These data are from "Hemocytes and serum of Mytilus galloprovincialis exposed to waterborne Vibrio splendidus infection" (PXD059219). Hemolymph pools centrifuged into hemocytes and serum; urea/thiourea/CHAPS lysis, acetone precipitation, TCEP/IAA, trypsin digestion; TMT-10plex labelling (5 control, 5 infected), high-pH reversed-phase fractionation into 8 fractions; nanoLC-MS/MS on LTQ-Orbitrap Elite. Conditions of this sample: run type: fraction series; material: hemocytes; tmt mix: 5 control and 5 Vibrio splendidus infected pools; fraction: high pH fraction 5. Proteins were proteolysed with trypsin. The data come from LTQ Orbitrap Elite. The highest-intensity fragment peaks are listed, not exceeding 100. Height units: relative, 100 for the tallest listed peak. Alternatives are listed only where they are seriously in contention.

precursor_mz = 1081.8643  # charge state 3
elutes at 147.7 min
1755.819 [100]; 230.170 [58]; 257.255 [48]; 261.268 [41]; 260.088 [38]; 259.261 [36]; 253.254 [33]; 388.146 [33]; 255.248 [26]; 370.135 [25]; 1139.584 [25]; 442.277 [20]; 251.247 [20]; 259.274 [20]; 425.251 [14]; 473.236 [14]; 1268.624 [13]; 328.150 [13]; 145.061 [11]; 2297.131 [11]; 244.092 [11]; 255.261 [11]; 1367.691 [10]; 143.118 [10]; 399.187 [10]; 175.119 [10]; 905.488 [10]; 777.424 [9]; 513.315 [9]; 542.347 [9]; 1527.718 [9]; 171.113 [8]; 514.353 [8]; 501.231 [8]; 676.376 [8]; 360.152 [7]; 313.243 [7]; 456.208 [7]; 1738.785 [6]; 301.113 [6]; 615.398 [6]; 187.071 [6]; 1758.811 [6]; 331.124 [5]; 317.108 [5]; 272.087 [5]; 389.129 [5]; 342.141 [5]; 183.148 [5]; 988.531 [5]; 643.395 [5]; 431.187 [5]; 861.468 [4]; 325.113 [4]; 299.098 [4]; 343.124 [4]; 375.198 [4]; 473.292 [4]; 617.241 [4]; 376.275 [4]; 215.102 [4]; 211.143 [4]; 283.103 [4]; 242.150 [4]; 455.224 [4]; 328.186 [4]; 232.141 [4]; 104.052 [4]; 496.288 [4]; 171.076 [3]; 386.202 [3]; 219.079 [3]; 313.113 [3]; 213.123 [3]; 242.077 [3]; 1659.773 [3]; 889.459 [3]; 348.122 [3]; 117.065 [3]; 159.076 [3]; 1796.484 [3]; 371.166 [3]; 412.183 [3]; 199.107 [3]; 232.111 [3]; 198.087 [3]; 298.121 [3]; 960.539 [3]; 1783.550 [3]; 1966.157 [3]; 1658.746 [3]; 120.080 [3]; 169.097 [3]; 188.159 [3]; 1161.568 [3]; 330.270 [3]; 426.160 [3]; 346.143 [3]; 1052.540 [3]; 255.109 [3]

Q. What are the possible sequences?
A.
1. SGDAGIVDMTPSK(+229.16)PMC(+57.02)VESFQTYAPLGR (prob. 99%)

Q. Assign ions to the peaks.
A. 104.052 -> imm M | 117.065 -> a2+ | 120.080 -> imm F | 143.118 -> GI-CO internal | 145.061 -> b2+ | 159.076 -> DA-CO internal | 169.097 -> AP internal | 171.113 -> GI internal | 175.119 -> y1+ | 183.148 -> PL-CO internal | 187.071 -> DA internal | 199.107 -> TP internal | 211.143 -> PL internal | 215.102 -> VD internal | 230.170 -> cleaved tag | 232.141 -> y2+ | 242.077 -> b3-H2O+ | 242.150 -> AGI internal | 244.092 -> GDA internal | 260.088 -> b3+ | 301.113 -> GDAG internal | 313.113 -> b4-H2O+ | 328.186 -> IVD internal | 331.124 -> b4+ | 346.143 -> VDM internal | 348.122 -> DMT internal | 360.152 -> a5+ | 370.135 -> b5-H2O+ | 388.146 -> b5+ | 389.129 -> PMC(+57.02) internal | 425.251 -> y4-NH3+ | 442.277 -> y4+ | 473.236 -> a6+ | 496.288 -> y5-NH3+ | 501.231 -> b6+ | 513.315 -> y5+ | 542.347 -> PSK(+229.16) internal | 617.241 -> PMC(+57.02)VE internal | 643.395 -> TPSK(+229.16) internal | 676.376 -> y6+ | 777.424 -> y7+ | 905.488 -> y8+ | 1052.540 -> y9+ | 1139.584 -> y10+ | 1268.624 -> y11+ | 1367.691 -> y12+ | 1527.718 -> y13+ | 1738.785 -> y15-NH3+ | 1755.819 -> y15+

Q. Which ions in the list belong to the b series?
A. b2, b3, b4, b5 and b6.

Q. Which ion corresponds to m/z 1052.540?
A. It is y9+ at m/z 1052.540: the last 9 residues (FQTYAPLGR), charge 1+.